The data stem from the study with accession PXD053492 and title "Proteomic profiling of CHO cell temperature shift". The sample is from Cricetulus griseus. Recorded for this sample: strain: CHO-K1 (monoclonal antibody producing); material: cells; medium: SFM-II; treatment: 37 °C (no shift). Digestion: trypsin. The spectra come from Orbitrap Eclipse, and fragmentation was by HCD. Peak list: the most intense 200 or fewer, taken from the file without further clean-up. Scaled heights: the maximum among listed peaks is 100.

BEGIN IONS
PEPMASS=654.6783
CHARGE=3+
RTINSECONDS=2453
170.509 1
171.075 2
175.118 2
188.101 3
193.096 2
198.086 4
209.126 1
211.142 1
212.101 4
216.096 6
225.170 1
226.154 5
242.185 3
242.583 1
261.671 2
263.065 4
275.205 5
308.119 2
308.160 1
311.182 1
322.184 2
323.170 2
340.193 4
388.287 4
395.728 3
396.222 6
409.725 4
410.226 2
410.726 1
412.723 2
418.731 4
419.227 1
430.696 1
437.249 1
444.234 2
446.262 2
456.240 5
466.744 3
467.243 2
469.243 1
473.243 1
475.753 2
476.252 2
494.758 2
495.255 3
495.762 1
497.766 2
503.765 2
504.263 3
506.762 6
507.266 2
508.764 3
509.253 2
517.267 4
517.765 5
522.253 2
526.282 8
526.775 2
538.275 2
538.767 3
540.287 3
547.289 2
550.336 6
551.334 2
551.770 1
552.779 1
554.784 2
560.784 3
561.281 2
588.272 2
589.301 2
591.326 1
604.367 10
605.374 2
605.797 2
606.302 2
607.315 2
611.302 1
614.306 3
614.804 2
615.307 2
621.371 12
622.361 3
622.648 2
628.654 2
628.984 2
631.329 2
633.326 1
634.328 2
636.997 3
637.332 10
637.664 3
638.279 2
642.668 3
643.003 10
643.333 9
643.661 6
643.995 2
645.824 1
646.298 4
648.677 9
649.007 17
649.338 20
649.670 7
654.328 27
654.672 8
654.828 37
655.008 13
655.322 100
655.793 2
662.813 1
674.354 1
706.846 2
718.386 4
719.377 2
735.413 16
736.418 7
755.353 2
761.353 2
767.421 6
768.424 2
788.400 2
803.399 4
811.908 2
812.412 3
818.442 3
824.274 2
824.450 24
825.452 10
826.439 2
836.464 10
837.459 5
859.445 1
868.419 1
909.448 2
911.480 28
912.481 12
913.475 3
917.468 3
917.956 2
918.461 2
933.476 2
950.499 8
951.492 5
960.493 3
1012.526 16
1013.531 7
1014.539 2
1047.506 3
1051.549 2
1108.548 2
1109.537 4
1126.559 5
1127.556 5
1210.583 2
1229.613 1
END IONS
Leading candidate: KPNPLANTNTSGYSELKK
Reliability: 99%
Lower-ranked matches: none
Modifications: none | Elemental formula: C85H140N24O29 | Calculated mass: 1961.0218 Da | Precursor mass error: -4.4 ppm | Share of listed intensity explained: 56% | From protein: E3 ubiquitin-protein ligase (Trip12, A0A9J7JCS4) | Residues: 878-895 | Species: Cricetulus griseus | Neutral mass: 1961.013 Da | Residues the ladder does not order: S14-E15
Peak identities: int. NT-CO at 188.10 | int. NT-H2O at 198.09 | b_2-NH3 at 209.13 | int. PL at 211.14 | int. PN at 212.10 | int. NT at 216.10 | b_2 at 226.15 | int. LK at 242.19 | y_2 at 275.21 | b_6 2+ at 311.18 | b_3-H2O at 322.18 | b_3-NH3 at 323.17 | b_3 at 340.19 | y_3 at 388.29 | int. NPLA at 396.22 | b_8-H2O 2+ at 409.73 | b_8-H2O 2+ isotope at 410.23 | b_8-H2O 2+ 2nd isotope at 410.73 | y_7 2+ at 412.72 | b_8 2+ at 418.73 | b_4 at 437.25 | y_8 2+ at 456.24 | b_9-H2O 2+ at 466.74 | b_9-H2O 2+ isotope at 467.24 | b_9 2+ at 475.75 | b_9 2+ isotope at 476.25 | y_9-H2O 2+ at 497.77 | y_9 2+ at 506.76 | y_9 2+ isotope at 507.27 | b_10-H2O 2+ at 517.27 | b_10-NH3 2+ at 517.77 | b_10 2+ at 526.28 | b_5 at 550.34 | b_5 isotope at 551.33 | y_10-H2O 2+ at 554.78 | b_11-H2O 2+ at 560.78 | b_11-H2O 2+ isotope at 561.28 | b_12-H2O 2+ at 589.30 | y_5 at 604.37 | y_5 isotope at 605.37 | y_11-NH3 2+ at 605.80 | y_11-NH3 2+ isotope at 606.30 | int. PNPLAN at 607.32 | y_11 2+ at 614.31 | y_11 2+ isotope at 614.80 | y_11 2+ 2nd isotope at 615.31 | b_6 at 621.37 | prec-H2O 3+ at 648.68 | prec-NH3 3+ at 649.01 | prec-NH3 3+ isotope at 649.34 | prec-NH3 3+ 2nd isotope at 649.67 | prec 3+ at 654.67 | prec 3+ isotope at 655.01 | y_12-NH3 2+ at 662.81 | y_13 2+ at 706.85 | b_7-NH3 at 718.39 | b_7 at 735.41 | b_7 isotope at 736.42 | y_6 at 767.42 | y_6 isotope at 768.42 | y_15-NH3 2+ at 803.40 | y_15 2+ at 811.91 | y_15 2+ isotope at 812.41 | b_8-H2O at 818.44 | y_7 at 824.45 | y_7 isotope at 825.45 | b_8 at 836.46 | y_8 at 911.48 | y_8 isotope at 912.48 | y_17 2+ at 917.47 | b_9-NH3 at 933.48 | b_9 at 950.50 | y_9 at 1012.53 | y_9 isotope at 1013.53 | y_9 2nd isotope at 1014.54 | b_10 at 1051.55 | y_10-H2O at 1108.55 | y_10-NH3 at 1109.54 | y_10 at 1126.56 | y_10 isotope at 1127.56 | y_11-NH3 at 1210.58